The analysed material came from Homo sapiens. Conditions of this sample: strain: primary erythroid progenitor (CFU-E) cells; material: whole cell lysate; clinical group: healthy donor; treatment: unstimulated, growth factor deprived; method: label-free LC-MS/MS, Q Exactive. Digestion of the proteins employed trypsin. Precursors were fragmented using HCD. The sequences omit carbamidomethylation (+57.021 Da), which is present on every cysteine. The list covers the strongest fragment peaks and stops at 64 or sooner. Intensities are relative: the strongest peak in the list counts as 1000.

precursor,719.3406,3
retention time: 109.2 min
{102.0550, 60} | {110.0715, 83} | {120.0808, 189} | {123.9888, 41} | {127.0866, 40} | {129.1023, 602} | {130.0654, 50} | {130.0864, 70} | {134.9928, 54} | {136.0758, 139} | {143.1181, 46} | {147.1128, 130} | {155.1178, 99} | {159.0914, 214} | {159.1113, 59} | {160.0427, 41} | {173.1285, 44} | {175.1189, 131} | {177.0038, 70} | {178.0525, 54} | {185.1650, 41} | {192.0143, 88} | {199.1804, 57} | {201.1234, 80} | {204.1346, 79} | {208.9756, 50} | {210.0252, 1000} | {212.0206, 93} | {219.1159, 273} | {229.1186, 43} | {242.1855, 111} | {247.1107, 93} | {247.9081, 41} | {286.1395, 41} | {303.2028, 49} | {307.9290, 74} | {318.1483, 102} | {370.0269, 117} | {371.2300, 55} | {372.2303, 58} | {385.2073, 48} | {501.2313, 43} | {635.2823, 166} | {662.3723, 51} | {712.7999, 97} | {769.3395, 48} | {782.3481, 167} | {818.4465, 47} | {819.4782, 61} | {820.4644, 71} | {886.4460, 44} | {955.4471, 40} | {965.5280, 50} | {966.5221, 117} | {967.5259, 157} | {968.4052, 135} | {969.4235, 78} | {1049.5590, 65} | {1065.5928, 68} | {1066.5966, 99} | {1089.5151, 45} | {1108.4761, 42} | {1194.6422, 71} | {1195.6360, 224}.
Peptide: M(+15.99)VAASIKDGEAVWFGCDVGK
Reliability: 90%
Modifications: oxidation on M1; Elemental formula: C94H146N24O30S2; Matched intensity: 34%; Bond coverage: 8 of 19; Species: Homo sapiens; Precursor neutral mass: 2155.000 Da; Residues whose order the peaks leave open: M1-V2, A4-A11, V12-W13, G15-D17
Fragment annotation:
{102.0550, 60} [Imm-E] | {110.0715, 83} [?] | {120.0808, 189} [Imm-F] | {123.9888, 41} [?] | {127.0866, 40} [?] | {129.1023, 602} [y1-H2O] | {130.0654, 50} [?] | {130.0864, 70} [y1-NH3] | {134.9928, 54} [?] | {136.0758, 139} [?] | {143.1181, 46} [?] | {147.1128, 130} [y1] | {155.1178, 99} [?] | {159.0914, 214} [Imm-W] | {159.1113, 59} [?] | {160.0427, 41} [?] | {173.1285, 44} [?] | {175.1189, 131} [?] | {177.0038, 70} [?] | {178.0525, 54} [?] | {185.1650, 41} [?] | {192.0143, 88} [?] | {199.1804, 57} [?] | {201.1234, 80} [?] | {204.1346, 79} [y2] | {208.9756, 50} [?] | {210.0252, 1000} [?] | {212.0206, 93} [?] | {219.1159, 273} [a2] | {229.1186, 43} [?] | {242.1855, 111} [?] | {247.1107, 93} [b2] | {247.9081, 41} [?] | {286.1395, 41} [?] | {303.2028, 49} [y3] | {307.9290, 74} [?] | {318.1483, 102} [b3] | {370.0269, 117} [?] | {371.2300, 55} [?] | {372.2303, 58} [?] | {385.2073, 48} [?] | {501.2313, 43} [b10-NH3^2+] | {635.2823, 166} [y6] | {662.3723, 51} [?] | {712.7999, 97} [?] | {769.3395, 48} [?] | {782.3481, 167} [y7] | {818.4465, 47} [?] | {819.4782, 61} [?] | {820.4644, 71} [?] | {886.4460, 44} [?] | {955.4471, 40} [?] | {965.5280, 50} [?] | {966.5221, 117} [?] | {967.5259, 157} [?] | {968.4052, 135} [?] | {969.4235, 78} [?] | {1049.5590, 65} [?] | {1065.5928, 68} [?] | {1066.5966, 99} [?] | {1089.5151, 45} [b11] | {1108.4761, 42} [?] | {1194.6422, 71} [?] | {1195.6360, 224} [?].